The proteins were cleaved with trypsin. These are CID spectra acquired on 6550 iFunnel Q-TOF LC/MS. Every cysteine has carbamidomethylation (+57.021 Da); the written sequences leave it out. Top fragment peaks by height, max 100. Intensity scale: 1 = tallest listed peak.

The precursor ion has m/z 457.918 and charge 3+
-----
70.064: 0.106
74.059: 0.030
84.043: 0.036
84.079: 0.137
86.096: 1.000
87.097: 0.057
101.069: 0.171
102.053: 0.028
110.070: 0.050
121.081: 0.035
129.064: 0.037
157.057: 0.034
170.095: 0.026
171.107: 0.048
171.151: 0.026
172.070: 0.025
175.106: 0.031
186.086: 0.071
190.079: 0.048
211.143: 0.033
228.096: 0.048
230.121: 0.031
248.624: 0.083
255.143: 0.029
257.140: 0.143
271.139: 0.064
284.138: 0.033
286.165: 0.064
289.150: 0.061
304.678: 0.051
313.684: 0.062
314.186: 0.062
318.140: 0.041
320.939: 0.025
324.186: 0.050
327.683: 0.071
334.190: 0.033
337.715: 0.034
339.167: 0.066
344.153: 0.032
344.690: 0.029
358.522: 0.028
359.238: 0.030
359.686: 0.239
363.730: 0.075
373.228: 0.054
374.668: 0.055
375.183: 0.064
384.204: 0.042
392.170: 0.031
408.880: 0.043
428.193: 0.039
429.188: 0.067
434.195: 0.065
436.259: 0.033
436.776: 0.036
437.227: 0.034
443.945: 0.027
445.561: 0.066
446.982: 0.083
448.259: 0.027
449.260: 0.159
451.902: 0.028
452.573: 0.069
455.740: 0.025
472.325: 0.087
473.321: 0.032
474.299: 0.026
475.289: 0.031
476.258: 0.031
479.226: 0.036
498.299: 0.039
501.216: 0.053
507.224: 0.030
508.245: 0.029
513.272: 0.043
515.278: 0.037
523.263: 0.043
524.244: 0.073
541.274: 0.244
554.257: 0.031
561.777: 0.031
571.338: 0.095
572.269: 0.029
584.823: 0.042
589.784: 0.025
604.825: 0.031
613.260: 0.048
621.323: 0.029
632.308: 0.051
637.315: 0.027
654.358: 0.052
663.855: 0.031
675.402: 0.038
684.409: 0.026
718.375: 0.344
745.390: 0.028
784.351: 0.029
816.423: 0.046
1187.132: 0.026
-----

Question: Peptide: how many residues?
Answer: Residues: 15.

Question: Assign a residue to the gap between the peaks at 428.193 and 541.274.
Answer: Delta = 113.081; match: leucine or isoleucine (L/I) (residue mass 113.084).

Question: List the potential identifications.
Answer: {"GAGQNIIPSSTGAAK": "probable, 90%"}

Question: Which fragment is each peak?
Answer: 74.059: y1(2+) | 621.323: y7 | 718.375: y8 | 359.686: y8(2+) | 129.064: b2 | 186.086: b3 | 428.193: b5 | 541.274: b6 | 654.358: b7 | 584.823: y12-H2O(2+) | 523.263: b6-H2O | 524.244: b6-NH3 | 101.069: a2 | 451.902: precursor-H2O(3+) | 70.064: imm(P) | 86.096: imm(L/I)

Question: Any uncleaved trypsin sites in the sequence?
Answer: There are none.

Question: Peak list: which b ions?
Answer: b2, b3, b5, b6 and b7.

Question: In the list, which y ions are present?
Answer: y1, y7 and y8.

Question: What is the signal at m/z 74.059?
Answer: What appears at m/z 74.059 is y1(2+), namely the last residue (K), charge 2+.